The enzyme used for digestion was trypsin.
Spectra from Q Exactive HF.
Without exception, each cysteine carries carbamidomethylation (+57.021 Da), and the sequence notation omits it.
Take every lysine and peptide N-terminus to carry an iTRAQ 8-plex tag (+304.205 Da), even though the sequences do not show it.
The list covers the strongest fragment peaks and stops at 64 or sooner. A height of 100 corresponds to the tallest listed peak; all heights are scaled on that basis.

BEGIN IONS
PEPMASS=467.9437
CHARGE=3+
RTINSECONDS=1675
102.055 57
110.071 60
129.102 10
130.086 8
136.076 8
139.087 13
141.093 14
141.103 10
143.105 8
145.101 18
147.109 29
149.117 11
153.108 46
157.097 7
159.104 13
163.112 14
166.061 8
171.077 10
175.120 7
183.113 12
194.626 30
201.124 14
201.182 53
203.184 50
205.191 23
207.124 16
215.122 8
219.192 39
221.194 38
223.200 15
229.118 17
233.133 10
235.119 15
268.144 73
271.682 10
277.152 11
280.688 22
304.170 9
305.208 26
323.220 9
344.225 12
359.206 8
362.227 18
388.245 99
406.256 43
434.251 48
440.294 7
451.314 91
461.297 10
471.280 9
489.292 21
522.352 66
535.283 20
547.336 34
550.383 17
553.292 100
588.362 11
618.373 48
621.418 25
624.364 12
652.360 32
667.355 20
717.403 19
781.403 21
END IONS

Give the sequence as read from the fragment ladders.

For precursor m/z 467.9437 and charge 3+: neutral mass 1400.809 Da.

y-ion series, C-terminus onward, starting at 19.018 (water plus a proton):
y1 451.314: +432.296 = K(+304.21)
y2 522.352: +71.038 = A
y3 621.418: +99.066 = V
Taking the last y ion from MH+ leaves 780.40 = an unresolved gap

Starting from a proton (1.007), the b series reads from the N-terminus:
b1 406.256: +405.249 = T with the terminal +304.21
b2 553.292: +147.036 = M(+15.99)
b3 652.360: +99.068 = V
b4 781.403: +129.043 = E
What is left from the last b ion to MH+ less water: 602.40 = an unresolved gap

The matching sequence is TM[Oxidation]VEVAK, which has a calculated mass of 1400.816 Da.

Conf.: confident, 99%
Explained peaks: {"451.31": "y1", "522.35": "y2", "621.42": "y3", "406.26": "b1", "553.29": "b2", "652.36": "b3", "781.40": "b4", "489.29": "b2-CH4SO", "535.28": "b2-H2O", "588.36": "b3-CH4SO", "717.40": "b4-CH4SO", "624.36": "a3", "102.06": "E immonium", "305.21": "intact tag"}